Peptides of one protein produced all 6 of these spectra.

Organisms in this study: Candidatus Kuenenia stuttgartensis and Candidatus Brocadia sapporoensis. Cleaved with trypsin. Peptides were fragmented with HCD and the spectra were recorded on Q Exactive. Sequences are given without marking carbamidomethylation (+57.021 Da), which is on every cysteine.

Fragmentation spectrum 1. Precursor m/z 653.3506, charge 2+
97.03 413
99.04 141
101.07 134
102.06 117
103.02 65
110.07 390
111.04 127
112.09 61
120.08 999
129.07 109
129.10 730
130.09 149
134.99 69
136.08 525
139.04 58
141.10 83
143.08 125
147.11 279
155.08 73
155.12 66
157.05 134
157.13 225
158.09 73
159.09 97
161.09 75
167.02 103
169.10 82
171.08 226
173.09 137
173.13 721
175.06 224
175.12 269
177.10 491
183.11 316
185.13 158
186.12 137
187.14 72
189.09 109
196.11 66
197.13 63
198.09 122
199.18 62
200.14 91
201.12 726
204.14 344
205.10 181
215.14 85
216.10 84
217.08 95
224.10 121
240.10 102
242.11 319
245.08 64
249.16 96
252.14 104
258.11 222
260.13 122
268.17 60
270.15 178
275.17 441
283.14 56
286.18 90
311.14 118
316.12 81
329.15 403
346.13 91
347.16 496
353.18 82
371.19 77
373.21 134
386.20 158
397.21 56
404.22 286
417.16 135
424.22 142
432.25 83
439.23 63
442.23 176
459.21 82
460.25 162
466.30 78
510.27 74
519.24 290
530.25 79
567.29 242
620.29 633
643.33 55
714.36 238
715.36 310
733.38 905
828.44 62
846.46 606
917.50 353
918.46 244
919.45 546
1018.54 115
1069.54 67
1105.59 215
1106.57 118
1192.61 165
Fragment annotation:
y1 +K	147.11
y2 +G	204.14
y3 +A	275.17
y4 +E	404.22
y5 +D	519.24
y6 +T	620.29
y7 +L	733.38
y8 +I	846.46
y9 +A	917.50
y10 +T	1018.54
y11 +S	1105.59
y12 +S	1192.61
b2 +IS	201.12
y1-H2O	129.10
y1-NH3	130.09
y2-H2O	186.12
y4-H2O	386.20
y7-H2O	715.36
y8-H2O	828.44
b2-H2O	183.11
b3-H2O	270.15
b4-H2O	371.19
b5-H2O	442.23
a2	173.13
internal-EAG-H2O	240.10
internal-STA-H2O	242.11
internal-EAG	258.11
internal-STA	260.13
internal-TAI-H2O	268.17
internal-TAI	286.18
internal-DEA	316.12
internal-TDE	346.13
internal-SSTA	347.16
internal-STAI	373.21
internal-TDEA	417.16
internal-LTDE	459.21
Imm-E	102.06
Top candidate: ISSTAILTDEAGK
How sure: 0.99

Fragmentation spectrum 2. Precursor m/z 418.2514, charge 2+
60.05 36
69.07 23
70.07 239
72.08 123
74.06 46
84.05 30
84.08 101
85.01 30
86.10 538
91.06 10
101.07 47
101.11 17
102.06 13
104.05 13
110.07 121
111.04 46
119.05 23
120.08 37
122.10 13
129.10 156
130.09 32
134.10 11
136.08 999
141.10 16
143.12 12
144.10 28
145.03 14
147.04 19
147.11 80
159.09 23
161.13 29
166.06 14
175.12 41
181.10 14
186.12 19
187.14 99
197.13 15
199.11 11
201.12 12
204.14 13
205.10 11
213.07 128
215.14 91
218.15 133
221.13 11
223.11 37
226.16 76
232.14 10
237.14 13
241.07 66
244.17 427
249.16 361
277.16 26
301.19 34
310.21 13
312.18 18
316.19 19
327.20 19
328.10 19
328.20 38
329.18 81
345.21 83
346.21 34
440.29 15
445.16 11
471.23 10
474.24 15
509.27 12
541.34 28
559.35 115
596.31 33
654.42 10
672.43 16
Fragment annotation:
y1 +K	147.11
y2 +P	244.17
y3 +T	345.21
y5 +TL	559.35
y6 +I	672.43
b2 +YI	277.16
y1-H2O	129.10
y1-NH3	130.09
y2-H2O	226.16
y3-H2O	327.20
y4-H2O	440.29
y5-H2O	541.34
y6-H2O	654.42
a2	249.16
internal-TP-H2O	181.10
internal-IT-CO	187.14
internal-IT-H2O	197.13
internal-TP	199.11
internal-IT	215.14
internal-TLT	316.19
Imm-P	70.07
Imm-T	74.06
Imm-K-NH3	84.08
Imm-L/I	86.10
Imm-K	101.11
Imm-Y	136.08
Top candidate: YITLTPK
How sure: 0.98

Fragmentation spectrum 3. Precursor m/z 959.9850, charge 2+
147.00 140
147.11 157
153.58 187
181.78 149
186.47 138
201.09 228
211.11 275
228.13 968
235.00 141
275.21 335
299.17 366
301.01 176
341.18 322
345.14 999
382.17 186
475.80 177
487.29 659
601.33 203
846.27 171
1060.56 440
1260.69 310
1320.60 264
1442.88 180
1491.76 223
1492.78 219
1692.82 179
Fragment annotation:
y1 +K	147.11
y2 +K	275.21
y4 +PD	487.29
y5 +N	601.33
y10	1060.56
y12 +SL	1260.69
y14 +AC	1491.76
b2 +VQ	228.13
b3 +A	299.17
b2-NH3	211.11
internal-AE	201.09
internal-PDK	341.18
Top candidate: VQAEACSLGSLTTNPDKK
How sure: 0.99

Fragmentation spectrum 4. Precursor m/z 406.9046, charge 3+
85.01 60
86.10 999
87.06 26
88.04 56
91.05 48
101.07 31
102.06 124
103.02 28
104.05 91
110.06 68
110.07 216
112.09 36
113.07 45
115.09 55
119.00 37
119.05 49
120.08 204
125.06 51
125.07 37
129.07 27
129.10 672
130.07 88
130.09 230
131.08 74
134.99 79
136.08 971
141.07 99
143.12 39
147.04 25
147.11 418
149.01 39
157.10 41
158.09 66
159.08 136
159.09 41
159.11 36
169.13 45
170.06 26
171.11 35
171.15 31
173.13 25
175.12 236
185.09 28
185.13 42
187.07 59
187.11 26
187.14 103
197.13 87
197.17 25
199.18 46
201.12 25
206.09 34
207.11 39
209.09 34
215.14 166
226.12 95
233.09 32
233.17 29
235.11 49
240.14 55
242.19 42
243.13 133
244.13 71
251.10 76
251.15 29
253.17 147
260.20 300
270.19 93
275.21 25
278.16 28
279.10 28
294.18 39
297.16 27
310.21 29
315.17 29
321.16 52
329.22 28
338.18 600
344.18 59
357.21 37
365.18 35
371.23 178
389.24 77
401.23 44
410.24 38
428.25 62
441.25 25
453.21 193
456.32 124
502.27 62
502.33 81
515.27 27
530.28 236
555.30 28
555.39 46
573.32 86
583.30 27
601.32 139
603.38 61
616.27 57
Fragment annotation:
y1 +K	147.11
y2 +I	260.20
y3 +E	389.24
y4 +L	502.33
y5 +T	603.38
b2 +AD	187.07
b3 +K	315.17
b4 +L	428.25
y1-H2O	129.10
y1-NH3	130.09
y2-H2O	242.19
y3-H2O	371.23
b3-H2O	297.16
b4-H2O	410.24
a2	159.08
parent-NH3³⁺	401.23
internal-KLS	329.22
internal-TLE	344.18
internal-DKL	357.21
Imm-L/I	86.10
Imm-D	88.04
Imm-E	102.06
Top candidate: ADKLSTTLEIK
How sure: 0.99

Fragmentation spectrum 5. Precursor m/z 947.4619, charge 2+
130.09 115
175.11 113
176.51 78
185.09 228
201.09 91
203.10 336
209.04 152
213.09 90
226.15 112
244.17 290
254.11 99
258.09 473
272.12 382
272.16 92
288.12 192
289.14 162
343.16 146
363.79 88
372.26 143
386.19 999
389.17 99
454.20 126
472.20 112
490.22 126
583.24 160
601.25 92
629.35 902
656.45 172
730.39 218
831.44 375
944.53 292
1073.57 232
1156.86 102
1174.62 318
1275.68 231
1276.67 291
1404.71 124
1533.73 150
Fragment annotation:
y2 +PK	244.17
y3 +K	372.26
y5 +PC	629.35
y6 +T	730.39
y7 +T	831.44
y8 +I	944.53
y9 +E	1073.57
y10 +T	1174.62
y11 +T	1275.68
y12 +E	1404.71
b2 +TT	203.10
b5 +SAE	490.22
y1-NH3	130.09
y2-H2O	226.15
b2-H2O	185.09
b3-H2O	272.12
b4-H2O	343.16
b5-H2O	472.20
b6-H2O	601.25
a2	175.11
internal-AE	201.09
internal-PC	258.09
internal-SAE	288.12
internal-CK	289.14
internal-PCK	386.19
internal-TSAE	389.17
y11+i	1276.67
Top candidate: TTSAEETTEITTPCKPK
How sure: 0.99

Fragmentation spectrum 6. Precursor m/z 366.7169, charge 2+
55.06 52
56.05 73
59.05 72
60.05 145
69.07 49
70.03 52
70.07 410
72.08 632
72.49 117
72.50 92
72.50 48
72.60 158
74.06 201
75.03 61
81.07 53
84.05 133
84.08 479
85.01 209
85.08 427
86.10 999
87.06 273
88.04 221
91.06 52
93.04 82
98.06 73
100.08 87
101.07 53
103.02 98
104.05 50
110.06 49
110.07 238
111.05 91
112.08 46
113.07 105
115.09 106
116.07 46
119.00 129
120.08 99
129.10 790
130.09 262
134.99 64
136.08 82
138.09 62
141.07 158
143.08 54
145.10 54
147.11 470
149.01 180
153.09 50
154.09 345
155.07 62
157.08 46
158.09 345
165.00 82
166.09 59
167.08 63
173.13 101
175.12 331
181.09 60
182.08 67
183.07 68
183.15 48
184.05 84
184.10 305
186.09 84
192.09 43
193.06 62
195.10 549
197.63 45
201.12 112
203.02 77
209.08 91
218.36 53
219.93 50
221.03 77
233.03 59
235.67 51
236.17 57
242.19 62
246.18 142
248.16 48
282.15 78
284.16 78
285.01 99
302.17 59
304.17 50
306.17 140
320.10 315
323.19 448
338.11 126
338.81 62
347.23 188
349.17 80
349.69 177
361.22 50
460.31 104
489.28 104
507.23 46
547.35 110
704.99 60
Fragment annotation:
y1 +K	147.11
y2 +V	246.18
y3 +T	347.23
y4 +I	460.31
y5 +S	547.35
b2 +NA	186.09
y1-H2O	129.10
y1-NH3	130.09
a1	87.06
a2	158.09
internal-SIT-H2O	284.16
internal-SIT	302.17
Imm-S	60.05
Imm-V	72.08
Imm-T	74.06
Imm-K-NH3	84.08
Imm-L/I	86.10
Top candidate: NASITVK
How sure: 0.95

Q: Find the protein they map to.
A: Exported protein (KsCSTR_20780, Q1Q2W2, Kuenenia stuttgartiensis).

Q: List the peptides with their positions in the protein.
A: ADKLSTTLEIK (123-133), TTSAEETTEITTPCKPK (300-316), NASITVK (333-339), YITLTPK (363-369), VQAEACSLGSLTTNPDKK (411-428), ISSTAILTDEAGK (469-481).

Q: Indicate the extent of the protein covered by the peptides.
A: Sequence coverage is 14% (73 of 516 residues).